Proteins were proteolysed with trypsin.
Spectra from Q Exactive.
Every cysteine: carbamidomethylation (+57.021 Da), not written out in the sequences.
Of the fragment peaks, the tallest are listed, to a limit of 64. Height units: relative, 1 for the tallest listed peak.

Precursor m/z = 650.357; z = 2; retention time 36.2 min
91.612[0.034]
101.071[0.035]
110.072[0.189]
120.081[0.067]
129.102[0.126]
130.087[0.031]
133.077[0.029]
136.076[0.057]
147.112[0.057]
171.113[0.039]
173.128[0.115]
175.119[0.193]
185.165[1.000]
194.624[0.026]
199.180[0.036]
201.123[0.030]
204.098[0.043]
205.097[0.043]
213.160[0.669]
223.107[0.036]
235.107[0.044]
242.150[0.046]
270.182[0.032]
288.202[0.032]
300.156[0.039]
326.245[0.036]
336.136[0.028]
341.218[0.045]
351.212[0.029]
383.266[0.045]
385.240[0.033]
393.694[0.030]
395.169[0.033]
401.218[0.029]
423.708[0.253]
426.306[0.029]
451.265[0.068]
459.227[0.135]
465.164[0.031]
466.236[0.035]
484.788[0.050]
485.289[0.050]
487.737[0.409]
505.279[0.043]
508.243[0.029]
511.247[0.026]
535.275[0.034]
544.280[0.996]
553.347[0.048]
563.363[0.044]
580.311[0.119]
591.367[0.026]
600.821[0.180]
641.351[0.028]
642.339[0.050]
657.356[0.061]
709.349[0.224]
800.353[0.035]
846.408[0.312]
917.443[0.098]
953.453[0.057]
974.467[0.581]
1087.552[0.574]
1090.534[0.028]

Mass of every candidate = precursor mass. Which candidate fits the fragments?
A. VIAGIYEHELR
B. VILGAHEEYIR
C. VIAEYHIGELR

Best fit: B
b and y ion matches: 9 for A, 18 for B and 6 for C.

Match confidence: firm
Explained peaks:
* 110.072 = imm. H
* 136.076 = imm. Y
* 171.113 = internal LG
* 175.119 = y1
* 185.165 = a2
* 213.160 = b2
* 242.150 = internal LGA
* 288.202 = y2
* 326.245 = b3
* 383.266 = b4
* 395.169 = internal GAHE
* 423.708 = y6++
* 451.265 = y3
* 459.227 = y7++
* 487.737 = y8++
* 535.275 = y9-H2O++
* 544.280 = y9++
* 563.363 = a6
* 580.311 = y4
* 591.367 = b6
* 600.821 = y10++
* 641.351 = p-H2O++
* 709.349 = y5
* 846.408 = y6
* 917.443 = y7
* 974.467 = y8
* 1087.552 = y9